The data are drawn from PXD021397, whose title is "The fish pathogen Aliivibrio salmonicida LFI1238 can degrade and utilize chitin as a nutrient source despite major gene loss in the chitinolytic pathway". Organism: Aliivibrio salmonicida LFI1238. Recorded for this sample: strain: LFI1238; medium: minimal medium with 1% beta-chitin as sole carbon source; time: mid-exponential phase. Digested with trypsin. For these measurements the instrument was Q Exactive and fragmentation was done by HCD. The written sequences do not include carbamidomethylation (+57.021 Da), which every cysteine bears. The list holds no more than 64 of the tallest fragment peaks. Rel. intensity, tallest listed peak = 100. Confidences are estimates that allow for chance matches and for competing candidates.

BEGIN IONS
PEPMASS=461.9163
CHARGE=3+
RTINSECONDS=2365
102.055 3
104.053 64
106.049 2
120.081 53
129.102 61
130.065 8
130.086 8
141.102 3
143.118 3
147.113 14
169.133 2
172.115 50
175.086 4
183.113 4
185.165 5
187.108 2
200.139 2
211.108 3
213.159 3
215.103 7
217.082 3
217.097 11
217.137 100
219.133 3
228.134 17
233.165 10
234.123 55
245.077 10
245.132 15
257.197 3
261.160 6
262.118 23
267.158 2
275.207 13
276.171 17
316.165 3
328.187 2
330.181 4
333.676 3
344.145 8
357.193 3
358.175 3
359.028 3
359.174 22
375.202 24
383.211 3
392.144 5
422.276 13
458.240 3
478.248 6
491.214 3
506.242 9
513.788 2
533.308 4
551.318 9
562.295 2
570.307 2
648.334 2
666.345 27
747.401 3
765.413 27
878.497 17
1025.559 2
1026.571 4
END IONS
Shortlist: {"MINFLVDEFKK": "firm"}
Chemical formula: C65H102N14O17S
Precursor error: +0.2 ppm
Bond coverage: 9 of 10
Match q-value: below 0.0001
From protein: Chaperone protein DnaK (dnaK, B6EKA1)
Neutral mass: 1382.727 Da
Order not fixed by the main ion series: M1-I2
Fragment assignments: {"imm. E": 102.055, "imm. M": 104.053, "imm. F": 120.081, "y(1)-H2O+": 129.102, "y(1)-NH3+": 130.086, "y(1)+": 147.113, "LV-CO internal": 185.165, "VD-CO internal": 187.108, "IN-CO internal": 200.139, "LV internal": 213.159, "VD internal": 215.103, "DE-CO internal": 217.082, "a(2)+": 217.137, "IN internal": 228.134, "FL-CO internal": 233.165, "NF-CO internal": 234.123, "DE internal": 245.077, "b(2)+": 245.132, "y(2)-H2O+": 257.197, "FL internal": 261.160, "NF internal": 262.118, "y(4)-H2O++": 267.158, "y(2)+": 275.207, "FK internal": 276.171, "LVD internal": 328.187, "y(5)++": 333.676, "VDE internal": 344.145, "b(3)+": 359.174, "INF internal": 375.202, "y(6)++": 383.211, "DEF internal": 392.144, "y(3)+": 422.276, "a(4)+": 478.248, "VDEF internal": 491.214, "b(4)+": 506.242, "y(4)-H2O+": 533.308, "y(4)+": 551.318, "y(9)++": 570.307, "y(5)-H2O+": 648.334, "y(5)+": 666.345, "y(6)-H2O+": 747.401, "y(6)+": 765.413, "y(7)+": 878.497, "y(8)+": 1025.559}